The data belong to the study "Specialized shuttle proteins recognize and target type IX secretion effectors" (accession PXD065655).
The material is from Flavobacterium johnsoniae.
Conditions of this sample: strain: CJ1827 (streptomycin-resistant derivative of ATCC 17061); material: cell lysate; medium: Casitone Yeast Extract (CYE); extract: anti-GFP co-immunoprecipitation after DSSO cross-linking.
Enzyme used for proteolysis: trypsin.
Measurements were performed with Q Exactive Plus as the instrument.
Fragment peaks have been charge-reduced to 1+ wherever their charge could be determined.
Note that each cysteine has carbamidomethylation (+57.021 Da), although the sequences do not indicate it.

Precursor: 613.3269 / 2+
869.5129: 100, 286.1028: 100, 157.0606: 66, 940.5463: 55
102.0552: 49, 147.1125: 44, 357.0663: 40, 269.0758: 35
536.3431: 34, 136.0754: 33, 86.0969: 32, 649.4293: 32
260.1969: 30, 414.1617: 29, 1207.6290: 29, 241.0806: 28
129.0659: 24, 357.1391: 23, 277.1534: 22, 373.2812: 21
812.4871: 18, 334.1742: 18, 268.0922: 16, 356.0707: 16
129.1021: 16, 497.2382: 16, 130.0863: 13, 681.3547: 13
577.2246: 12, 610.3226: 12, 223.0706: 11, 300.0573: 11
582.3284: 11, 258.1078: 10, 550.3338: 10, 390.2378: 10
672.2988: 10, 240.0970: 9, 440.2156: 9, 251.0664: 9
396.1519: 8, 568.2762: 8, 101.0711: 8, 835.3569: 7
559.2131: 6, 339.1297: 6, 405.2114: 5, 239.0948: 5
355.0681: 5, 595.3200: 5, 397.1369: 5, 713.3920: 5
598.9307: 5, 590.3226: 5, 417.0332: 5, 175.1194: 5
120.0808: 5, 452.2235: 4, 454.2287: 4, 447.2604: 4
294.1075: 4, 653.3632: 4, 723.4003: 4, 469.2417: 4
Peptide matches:
  [Formyl]-QEAGYLYLIK | favoured, 80%
  something else | outside chance, 20%
Neutral mass: 1224.639 Da
What each peak is:
869.5129: 100 y7, 286.1028: 100 b2, 157.0606: 66 b1, 940.5463: 55 y8
102.0552: 49 imm(E), 147.1125: 44 y1, 357.0663: 40 n/a, 269.0758: 35 b2-NH3
536.3431: 34 y4, 136.0754: 33 imm(Y), 86.0969: 32 imm(L/I), 649.4293: 32 y5
260.1969: 30 y2, 414.1617: 29 b4, 1207.6290: 29 n/a, 241.0806: 28 n/a
129.0659: 24 a1, 357.1391: 23 b3, 277.1534: 22 internal YL, 373.2812: 21 y3
812.4871: 18 y6, 334.1742: 18 internal GYL, 268.0922: 16 b2-H2O, 356.0707: 16 n/a
129.1021: 16 y1-H2O, 497.2382: 16 internal GYLY, 130.0863: 13 y1-NH3, 681.3547: 13 n/a
577.2246: 12 b5, 610.3226: 12 n/a, 223.0706: 11 n/a, 300.0573: 11 n/a
582.3284: 11 n/a, 258.1078: 10 a2, 550.3338: 10 n/a, 390.2378: 10 internal LYL
672.2988: 10 b6-H2O, 240.0970: 9 n/a, 440.2156: 9 internal YLY, 251.0664: 9 n/a
396.1519: 8 b4-H2O, 568.2762: 8 n/a, 101.0711: 8 imm(Q), 835.3569: 7 b7-H2O
559.2131: 6 b5-H2O, 339.1297: 6 b3-H2O, 405.2114: 5 internal AGYL, 239.0948: 5 n/a
355.0681: 5 n/a, 595.3200: 5 n/a, 397.1369: 5 b4-NH3, 713.3920: 5 n/a
598.9307: 5 n/a, 590.3226: 5 n/a, 417.0332: 5 n/a, 175.1194: 5 n/a
120.0808: 5 n/a, 452.2235: 4 n/a, 454.2287: 4 n/a, 447.2604: 4 n/a
294.1075: 4 n/a, 653.3632: 4 n/a, 723.4003: 4 n/a, 469.2417: 4 n/a